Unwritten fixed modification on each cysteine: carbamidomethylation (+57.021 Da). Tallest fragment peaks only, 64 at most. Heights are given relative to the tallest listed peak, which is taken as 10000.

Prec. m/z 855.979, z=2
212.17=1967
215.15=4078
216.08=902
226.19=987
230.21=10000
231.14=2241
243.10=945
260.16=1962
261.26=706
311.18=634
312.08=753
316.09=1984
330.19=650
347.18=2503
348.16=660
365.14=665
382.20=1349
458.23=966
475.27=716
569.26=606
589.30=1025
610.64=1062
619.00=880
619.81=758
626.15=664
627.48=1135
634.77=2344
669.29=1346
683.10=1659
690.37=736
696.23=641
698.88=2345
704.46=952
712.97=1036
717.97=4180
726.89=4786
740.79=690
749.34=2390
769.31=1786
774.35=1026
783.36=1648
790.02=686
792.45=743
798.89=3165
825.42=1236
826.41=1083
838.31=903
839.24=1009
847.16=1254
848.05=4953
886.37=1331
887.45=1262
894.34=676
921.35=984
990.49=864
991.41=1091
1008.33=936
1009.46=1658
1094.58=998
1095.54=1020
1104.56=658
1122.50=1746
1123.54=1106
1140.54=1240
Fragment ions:
260.16 y2 +IK
347.18 y3 +S
475.27 y4 +Q
589.30 y5 +N
886.37 y8 +PSL
798.89 y14²⁺
215.15 b2 +DV
316.09 b3 +T
669.29 b6 +KPQ
825.42 b7 +R
1009.46 b9 +PS
1122.50 b10 +L
243.10 y2-NH3
330.19 y3-NH3
458.23 y4-NH3
991.41 b9-H2O
1104.56 b10-H2O
1094.58 a10
847.16 prec-H2O²⁺
1123.54 b10+i
Suggested sequence: DVTKPQRPSLNQSIK
Confidence in the match: high
Elemental formula: C73H127N23O24
Explained intensity: 31%
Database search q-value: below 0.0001

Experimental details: The sample was sourced from Bacillus subtilis subsp. subtilis NCIB 3610 = ATCC 6051 = DSM 10. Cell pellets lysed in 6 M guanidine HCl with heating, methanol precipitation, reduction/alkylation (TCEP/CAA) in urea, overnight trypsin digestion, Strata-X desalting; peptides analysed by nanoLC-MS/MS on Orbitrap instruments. Recorded for this sample: strain: NCIB 3610; material: pellicle biofilm cells; time: 28 h. The proteins had been digested by trypsin. Fragmentation by HCD. The fragment scans are low resolution (about ±0.5 m/z).